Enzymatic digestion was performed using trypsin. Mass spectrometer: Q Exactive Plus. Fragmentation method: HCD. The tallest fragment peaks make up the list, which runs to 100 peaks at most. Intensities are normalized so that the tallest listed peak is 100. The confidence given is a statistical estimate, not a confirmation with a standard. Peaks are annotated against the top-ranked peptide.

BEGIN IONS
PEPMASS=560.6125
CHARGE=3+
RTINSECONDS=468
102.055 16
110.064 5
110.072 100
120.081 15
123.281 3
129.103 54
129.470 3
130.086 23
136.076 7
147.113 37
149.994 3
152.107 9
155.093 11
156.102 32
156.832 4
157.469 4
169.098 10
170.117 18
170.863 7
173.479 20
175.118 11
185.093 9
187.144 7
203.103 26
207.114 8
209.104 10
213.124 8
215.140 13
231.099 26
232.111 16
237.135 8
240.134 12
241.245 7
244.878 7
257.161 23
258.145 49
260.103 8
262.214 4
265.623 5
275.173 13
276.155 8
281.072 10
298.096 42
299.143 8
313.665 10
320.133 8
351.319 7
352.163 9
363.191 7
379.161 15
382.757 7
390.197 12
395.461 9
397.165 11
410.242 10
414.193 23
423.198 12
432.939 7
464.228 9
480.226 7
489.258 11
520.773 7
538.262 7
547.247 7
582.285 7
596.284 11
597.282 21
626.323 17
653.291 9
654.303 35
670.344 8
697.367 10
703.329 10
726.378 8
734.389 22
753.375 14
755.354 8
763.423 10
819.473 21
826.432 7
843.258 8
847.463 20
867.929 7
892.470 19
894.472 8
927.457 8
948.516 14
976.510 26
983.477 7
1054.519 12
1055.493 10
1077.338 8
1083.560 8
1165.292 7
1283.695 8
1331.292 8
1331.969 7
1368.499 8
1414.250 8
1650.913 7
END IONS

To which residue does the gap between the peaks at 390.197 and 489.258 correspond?
Observed difference: 99.061. Matching residue: valine (V). Residue mass: 99.068.

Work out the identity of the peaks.
y1 +K	147.113
y2 +Q	275.173
y3 +D	390.197
y4 +V	489.258
y5 +H	626.323
y5++	313.665
y6 +A	697.367
y8 +TE	927.457
y8++	464.228
y10 +GV	1083.560
b2 +HC[Carbamidomethyl]	298.096
b3 +V	397.165
b4 +K[Lactyl]	597.282
b4++	299.143
b5 +G	654.303
b6 +V	753.375
b8 +TE	983.477
b9 +A	1054.519
b10++ +H	596.284
b12++ +VD	703.329
y1-H2O	129.103
y1-NH3	130.086
y2-H2O	257.161
y2-NH3	258.145
b3-H2O	379.161
int(HVD)	352.163
int(AHVD)	423.198
immonium E	102.055
immonium H	110.072

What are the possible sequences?
HC[Carbamidomethyl]VK[Lactyl]GVTEAHVDQK
Chance of being right: 90%
Lower-ranked matches: none

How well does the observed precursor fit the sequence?
Theoretical m/z = 560.6105, thus error = +3.5 ppm.